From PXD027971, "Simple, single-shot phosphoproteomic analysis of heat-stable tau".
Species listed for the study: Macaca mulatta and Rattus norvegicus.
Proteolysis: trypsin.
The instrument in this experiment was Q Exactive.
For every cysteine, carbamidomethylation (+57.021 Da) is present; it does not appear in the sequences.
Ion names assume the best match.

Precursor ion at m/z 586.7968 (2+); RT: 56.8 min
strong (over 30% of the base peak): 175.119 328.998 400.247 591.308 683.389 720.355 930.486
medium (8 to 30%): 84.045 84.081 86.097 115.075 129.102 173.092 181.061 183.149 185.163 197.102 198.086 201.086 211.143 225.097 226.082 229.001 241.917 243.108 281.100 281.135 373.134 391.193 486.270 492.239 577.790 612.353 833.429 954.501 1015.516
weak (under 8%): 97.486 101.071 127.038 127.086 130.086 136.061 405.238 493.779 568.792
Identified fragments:
* 175.119 = y1
* 391.193 = y3
* 492.239 = y4
* 591.308 = y5
* 720.355 = y6
* 833.429 = y7
* 930.486 = y8
* 243.108 = b2
* 225.097 = b2-H2O
* 226.082 = b2-NH3
* 101.071 = a1
* 577.790 = p-H2O++
* 183.149 = int(PI-CO)
* 211.143 = int(PI)
* 84.045 = Imm-E-H2O
* 86.097 = Imm-L/I
Shortlist:
1) QNPIEVTSER - high
Modified residues: none | Molecular formula: C48H81N15O19 | Calculated mass: 1171.5833 Da | Precursor mass error: -3.6 ppm | Matched intensity: 47% | Precursor neutral mass: 1171.579 Da | Order not shown by the fragments: Q1-N2, S8-E9